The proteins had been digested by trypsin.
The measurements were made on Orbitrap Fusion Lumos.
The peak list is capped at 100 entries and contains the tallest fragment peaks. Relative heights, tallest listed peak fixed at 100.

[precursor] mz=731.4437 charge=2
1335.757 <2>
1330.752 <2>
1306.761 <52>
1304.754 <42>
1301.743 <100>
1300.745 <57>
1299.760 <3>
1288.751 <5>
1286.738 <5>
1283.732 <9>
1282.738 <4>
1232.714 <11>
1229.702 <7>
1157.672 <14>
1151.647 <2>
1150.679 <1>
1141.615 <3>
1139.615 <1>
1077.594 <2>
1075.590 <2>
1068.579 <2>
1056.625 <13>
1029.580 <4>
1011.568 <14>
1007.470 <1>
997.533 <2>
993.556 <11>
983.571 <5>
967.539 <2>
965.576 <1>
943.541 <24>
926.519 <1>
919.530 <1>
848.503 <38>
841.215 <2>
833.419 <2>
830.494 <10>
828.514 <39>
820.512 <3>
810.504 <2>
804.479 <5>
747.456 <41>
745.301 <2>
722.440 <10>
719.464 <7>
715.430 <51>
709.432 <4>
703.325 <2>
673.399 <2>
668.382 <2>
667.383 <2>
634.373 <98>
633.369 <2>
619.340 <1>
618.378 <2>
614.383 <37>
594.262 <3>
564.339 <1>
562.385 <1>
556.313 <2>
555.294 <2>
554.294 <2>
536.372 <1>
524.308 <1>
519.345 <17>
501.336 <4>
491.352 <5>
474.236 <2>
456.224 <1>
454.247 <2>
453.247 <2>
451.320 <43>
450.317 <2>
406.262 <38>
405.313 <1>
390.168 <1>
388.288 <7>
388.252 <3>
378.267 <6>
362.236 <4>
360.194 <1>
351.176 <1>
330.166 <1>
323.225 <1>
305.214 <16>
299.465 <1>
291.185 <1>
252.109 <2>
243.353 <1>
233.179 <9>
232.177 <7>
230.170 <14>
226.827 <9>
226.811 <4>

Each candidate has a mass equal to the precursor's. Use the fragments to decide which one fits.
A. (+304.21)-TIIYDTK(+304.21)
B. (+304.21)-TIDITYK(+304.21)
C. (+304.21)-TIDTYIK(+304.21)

The answer is B.

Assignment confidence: 99%
Marked peaks:
305.214 whole tag
330.166 DIT internal
378.267 a1
406.262 b1
451.320 y1
491.352 a2
501.336 b2-18
519.345 b2
614.383 y2
634.373 b3
715.430 y3
719.464 a4
722.440 parent-18^2+
747.456 b4
810.504 y4-18
820.512 a5
828.514 y4
830.494 b5-18
848.503 b5
926.519 y5-17
943.541 y5
983.571 a6
993.556 b6-18
1011.568 b6
1056.625 y6